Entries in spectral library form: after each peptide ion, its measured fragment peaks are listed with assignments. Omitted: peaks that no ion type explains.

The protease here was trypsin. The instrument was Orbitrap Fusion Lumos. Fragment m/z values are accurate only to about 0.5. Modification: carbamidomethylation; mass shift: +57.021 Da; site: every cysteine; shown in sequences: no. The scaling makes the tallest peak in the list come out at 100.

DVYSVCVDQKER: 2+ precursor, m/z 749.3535
136.14	97	imm Y
175.07	17	y1
187.08	99	a2
215.08	66	b2
304.21	16	y2
378.06	26	b3
432.10	20	y3
447.10	39	b4-18
465.15	40	b4
467.74	28	y7^2
517.45	13	y8^2
560.32	74	y4
642.30	49	y10^2
662.30	10	b11^2
675.26	41	y5
740.23	13	p-18^2
774.36	76	y6
934.36	100	y7
Probability: 99%

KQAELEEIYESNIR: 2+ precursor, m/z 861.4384
175.07	24	y1
239.13	45	b2-18
257.05	29	b2
288.08	33	y2
311.19	52	b3-17
328.30	50	b3
439.11	21	b4-18
457.14	37	b4
489.22	65	y4
542.32	44	a5
570.30	34	b5
618.26	58	y5
699.28	37	b6
781.29	66	y6
894.58	100	y7
Probability: 99%

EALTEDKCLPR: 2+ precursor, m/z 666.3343
157.17	10	y1-18
173.15	41	a2
175.21	14	y1
183.13	25	b2-18
201.08	79	b2
255.07	22	y2-17
272.19	41	y2
296.08	10	b3-18
314.12	15	b3
337.23	16	y5^2
385.28	9	y3
394.68	15	y6^2 or b7^2
397.26	21	b4-18
415.13	13	b4
450.26	28	y7-18^2
509.69	78	y8^2
544.23	9	b5
545.21	60	y4
566.24	48	y9^2
601.80	39	y10^2
657.36	93	p-18^2
673.34	100	y5
788.44	93	y6
899.46	9	y7-18
917.44	69	y7
1018.44	12	y8
Probability: 99%